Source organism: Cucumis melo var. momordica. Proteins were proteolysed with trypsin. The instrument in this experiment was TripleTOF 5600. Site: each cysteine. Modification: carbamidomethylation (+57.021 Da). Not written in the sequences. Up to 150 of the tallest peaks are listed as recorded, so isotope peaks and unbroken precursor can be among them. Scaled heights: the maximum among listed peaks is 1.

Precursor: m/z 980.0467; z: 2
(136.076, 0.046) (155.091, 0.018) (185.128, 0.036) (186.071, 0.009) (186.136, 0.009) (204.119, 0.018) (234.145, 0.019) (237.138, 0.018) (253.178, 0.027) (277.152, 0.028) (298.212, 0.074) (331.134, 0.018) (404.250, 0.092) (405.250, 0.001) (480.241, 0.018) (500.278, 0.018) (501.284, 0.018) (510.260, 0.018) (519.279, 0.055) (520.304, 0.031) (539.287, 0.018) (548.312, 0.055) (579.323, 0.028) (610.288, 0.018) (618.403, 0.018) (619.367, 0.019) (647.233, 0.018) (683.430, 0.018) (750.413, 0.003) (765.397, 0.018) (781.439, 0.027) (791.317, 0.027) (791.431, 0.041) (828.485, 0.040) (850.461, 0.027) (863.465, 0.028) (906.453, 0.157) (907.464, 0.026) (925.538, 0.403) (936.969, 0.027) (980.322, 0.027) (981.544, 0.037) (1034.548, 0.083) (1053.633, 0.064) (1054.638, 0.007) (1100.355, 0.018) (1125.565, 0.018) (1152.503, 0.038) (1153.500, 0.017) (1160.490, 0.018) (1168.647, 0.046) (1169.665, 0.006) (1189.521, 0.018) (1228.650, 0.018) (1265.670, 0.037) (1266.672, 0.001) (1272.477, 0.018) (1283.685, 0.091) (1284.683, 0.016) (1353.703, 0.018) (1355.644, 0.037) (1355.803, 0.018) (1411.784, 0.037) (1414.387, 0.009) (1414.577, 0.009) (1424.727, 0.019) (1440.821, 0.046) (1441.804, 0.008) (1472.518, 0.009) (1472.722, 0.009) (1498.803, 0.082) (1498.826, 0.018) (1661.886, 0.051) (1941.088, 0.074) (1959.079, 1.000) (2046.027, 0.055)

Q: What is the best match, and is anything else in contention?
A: {"ALIYSKDDKPPLVDGLSK": "99%"}

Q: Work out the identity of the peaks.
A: 234.145 is y_2+ | 404.250 is y_4+ | 519.279 is y_5+ | 828.485 is y_8+ | 925.538 is y_9+ | 1053.633 is y_10+ | 1168.647 is y_11+ | 1283.685 is y_12+ | 1411.784 is y_13+ | 1498.803 is y_14+ | 1661.886 is y_15+ | 185.128 is b_2+ | 298.212 is b_3+ | 548.312 is b_5+ | 791.431 is b_7+ | 906.453 is b_8+ | 1034.548 is b_9+ | 1228.650 is b_11+ | 1440.821 is b_13+ | 863.465 is b_16++ | 1265.670 is y_12-H2O+ | 1959.079 is parent+ | 277.152 is internal IY | 136.076 is imm(Y) | 405.250 is y_4+ iso1 | 907.464 is b_8+ iso1 | 1054.638 is y_10+ iso1 | 1266.672 is y_12-H2O+ iso1 | 1284.683 is y_12+ iso1

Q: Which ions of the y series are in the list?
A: y2, y4, y5, y8, y9, y10, y11, y12, y13, y14 and y15.

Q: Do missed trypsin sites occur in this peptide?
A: Yes; the enzyme missed 1, after K6.

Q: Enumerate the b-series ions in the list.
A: b2, b3, b5, b7, b8, b9, b11, b13 and b16.

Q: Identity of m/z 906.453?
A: Identity of m/z 906.453: b_8+ - the first 8 residues (ALIYSKDD), charge 1+.